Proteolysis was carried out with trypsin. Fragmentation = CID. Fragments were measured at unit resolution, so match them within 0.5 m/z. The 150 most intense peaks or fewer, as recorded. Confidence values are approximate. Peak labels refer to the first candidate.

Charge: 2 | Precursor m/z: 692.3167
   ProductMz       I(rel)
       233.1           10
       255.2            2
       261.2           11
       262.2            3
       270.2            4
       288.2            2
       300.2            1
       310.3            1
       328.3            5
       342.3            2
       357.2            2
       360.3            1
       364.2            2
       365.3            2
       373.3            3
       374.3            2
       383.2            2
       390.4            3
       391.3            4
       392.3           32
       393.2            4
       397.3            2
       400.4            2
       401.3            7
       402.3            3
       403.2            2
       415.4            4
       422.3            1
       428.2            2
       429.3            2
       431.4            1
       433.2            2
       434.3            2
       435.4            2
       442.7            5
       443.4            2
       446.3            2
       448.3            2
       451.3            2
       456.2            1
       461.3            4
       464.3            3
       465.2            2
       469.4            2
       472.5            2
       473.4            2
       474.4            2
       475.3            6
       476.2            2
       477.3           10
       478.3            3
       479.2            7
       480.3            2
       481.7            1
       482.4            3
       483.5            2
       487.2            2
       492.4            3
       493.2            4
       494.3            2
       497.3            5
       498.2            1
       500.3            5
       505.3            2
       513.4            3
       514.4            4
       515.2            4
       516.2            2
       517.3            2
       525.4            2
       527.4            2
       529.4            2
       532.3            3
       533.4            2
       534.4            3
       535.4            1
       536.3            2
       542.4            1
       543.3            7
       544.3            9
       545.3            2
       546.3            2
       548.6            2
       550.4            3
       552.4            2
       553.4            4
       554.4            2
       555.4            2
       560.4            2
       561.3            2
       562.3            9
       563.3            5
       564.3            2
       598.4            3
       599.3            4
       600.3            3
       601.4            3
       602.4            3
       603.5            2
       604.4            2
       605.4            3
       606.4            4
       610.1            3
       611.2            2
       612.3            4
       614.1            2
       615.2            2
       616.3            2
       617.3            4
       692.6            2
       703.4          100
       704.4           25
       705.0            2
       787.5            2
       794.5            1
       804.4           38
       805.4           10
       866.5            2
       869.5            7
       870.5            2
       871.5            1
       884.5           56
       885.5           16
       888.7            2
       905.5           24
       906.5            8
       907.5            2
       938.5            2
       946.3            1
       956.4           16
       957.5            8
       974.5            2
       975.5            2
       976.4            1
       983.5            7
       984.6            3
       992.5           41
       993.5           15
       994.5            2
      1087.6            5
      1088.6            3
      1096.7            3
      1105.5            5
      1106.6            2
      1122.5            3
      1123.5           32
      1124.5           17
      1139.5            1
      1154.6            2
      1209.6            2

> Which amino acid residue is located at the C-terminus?
Residue: arginine (R).

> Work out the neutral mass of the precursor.
1382.619 Da, i.e. (m/z − 1.00728) × 2.

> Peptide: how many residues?
It has 12 residues.

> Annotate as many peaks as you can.
y6+ (703.4) | y9+ (992.5) | y7+ (804.4) | b3+ (392.3) | y10+ (1123.5) | y6+ M+1 (704.4) | y8+ (905.5) | y10+ M+1 (1124.5) | y9+ M+1 (993.5) | b2+ (261.2) | y7+ M+1 (805.4) | a2+ (233.1) | y4+ (477.3) | b5-H2O+ (562.3) | y8+ M+1 (906.5) | b4+ (479.2) | b3+ M+1 (393.2) | b4-H2O+ (461.3) | y5+ (606.4) | y3+ (390.4) | y2+ (262.2) | y4+ M+1 (478.3) | b10+ (1122.5) | y9-H2O+ (974.5) | b4+ M+1 (480.3) | y9-H2O+ M+1 (975.5)

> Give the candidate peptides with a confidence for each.
M(ox)IMSTTPESQSR
Confidence: 99%
Other candidates: none in contention

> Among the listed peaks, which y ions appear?
y2, y3, y4, y5, y6, y7, y8, y9 and y10.

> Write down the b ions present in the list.
b2, b3, b4 and b10.

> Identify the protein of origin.
UvrABC system protein A (B9G79_17500, A0A1Z3NCS7, Bdellovibrio bacteriovorus), residues 749 to 760.

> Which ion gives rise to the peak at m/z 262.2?
m/z 262.2 represents y2+, namely the last 2 residues (SR), charge 1+.